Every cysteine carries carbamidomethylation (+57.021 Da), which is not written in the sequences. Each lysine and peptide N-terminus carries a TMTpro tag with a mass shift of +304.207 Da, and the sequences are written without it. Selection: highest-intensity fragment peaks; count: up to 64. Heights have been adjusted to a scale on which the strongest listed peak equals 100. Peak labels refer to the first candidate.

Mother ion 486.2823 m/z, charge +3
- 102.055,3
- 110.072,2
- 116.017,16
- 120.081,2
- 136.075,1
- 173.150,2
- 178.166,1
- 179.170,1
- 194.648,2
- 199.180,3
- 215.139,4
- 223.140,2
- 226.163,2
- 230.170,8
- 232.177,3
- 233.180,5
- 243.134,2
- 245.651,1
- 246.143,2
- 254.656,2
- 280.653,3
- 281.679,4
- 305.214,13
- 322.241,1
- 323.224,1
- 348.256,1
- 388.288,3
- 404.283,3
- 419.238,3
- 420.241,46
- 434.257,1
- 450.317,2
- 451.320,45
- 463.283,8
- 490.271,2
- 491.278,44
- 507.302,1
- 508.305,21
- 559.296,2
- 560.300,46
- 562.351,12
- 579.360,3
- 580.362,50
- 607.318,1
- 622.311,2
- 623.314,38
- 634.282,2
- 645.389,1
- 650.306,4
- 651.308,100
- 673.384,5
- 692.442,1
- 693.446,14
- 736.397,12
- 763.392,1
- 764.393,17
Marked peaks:
451.32: y1+ +K
226.16: y1++
580.36: y2+ +E
693.45: y3+ +I
420.24: b1+ +D
491.28: b2+ +A
651.31: b3+ +C
764.39: b4+ +I
562.35: y2-H2O+
281.68: y2-H2O++
463.28: a2+
623.31: a3+
736.40: a4+
215.14: internal IE-CO
243.13: internal IE
102.06: imm. E
305.21: tag ion
Proposed sequence: DACIIEK (firm, 99%)
Mods: only the fixed ones | Calculated monoisotopic mass: 1455.8252 Da | Bond coverage: 6 of 6 | From protein: Cytochrome c oxidase copper chaperone (COX17, Q14061) | Order not shown by the fragments: none

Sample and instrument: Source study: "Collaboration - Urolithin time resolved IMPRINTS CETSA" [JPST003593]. The sample was sourced from Homo sapiens. Conditions of this sample: strain: HEK293; material: cells; fraction: 8. The protease used was trypsin. Which instrument and fragmentation? Q Exactive and HCD.